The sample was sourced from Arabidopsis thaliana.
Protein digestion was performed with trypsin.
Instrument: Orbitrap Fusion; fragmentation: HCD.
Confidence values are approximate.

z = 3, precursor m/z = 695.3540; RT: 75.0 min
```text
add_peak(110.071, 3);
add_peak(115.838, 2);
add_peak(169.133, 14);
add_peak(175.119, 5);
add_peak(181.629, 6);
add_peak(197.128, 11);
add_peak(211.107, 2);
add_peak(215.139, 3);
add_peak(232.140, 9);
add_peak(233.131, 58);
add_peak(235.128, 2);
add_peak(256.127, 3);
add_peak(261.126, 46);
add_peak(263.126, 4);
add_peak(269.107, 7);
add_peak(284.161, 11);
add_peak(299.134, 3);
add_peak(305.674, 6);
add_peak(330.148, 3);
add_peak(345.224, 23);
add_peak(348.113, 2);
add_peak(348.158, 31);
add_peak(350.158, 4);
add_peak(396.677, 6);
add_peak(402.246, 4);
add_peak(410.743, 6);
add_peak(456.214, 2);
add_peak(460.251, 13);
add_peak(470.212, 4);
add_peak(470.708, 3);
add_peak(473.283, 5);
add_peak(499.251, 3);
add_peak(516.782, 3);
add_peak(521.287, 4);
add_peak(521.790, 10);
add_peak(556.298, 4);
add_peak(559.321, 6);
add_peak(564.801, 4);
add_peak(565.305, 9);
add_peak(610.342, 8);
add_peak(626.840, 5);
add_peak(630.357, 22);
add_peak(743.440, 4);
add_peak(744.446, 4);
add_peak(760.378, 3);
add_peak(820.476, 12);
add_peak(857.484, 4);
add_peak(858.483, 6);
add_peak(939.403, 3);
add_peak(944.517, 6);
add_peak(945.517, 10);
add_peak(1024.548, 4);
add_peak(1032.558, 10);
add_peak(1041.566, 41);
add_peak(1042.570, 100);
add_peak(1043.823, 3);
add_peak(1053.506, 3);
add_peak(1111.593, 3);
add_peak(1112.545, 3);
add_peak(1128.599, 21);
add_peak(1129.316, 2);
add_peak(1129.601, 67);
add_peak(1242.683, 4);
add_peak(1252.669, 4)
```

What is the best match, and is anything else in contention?
#1 MHTLGHDFIPDPIHAGGLR (confidence 99%)

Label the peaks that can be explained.
175.119 [y1+] | 345.224 [y3+] | 402.246 [y4+] | 473.283 [y5+] | 610.342 [y6+] | 305.674 [y6++] | 820.476 [y8+] | 410.743 [y8++] | 1032.558 [y10+] | 516.782 [y10++] | 269.107 [b2+] | 396.677 [b7++] | 470.212 [b8++] | 110.071 [immonium H]
Probable second peptide in the scan: M[+15.9949]ISPSNIAVDIGR (2+), giving 232.140 [y2+] | 261.126 [b2+] | 348.158 [b3+] | 460.251 [y4+] | 559.321 [y5+] | 630.357 [y6+] | 743.440 [y7+] | 857.484 [y8+] | 944.517 [y9+] | 1041.566 [y10+] | 1128.599 [y11+]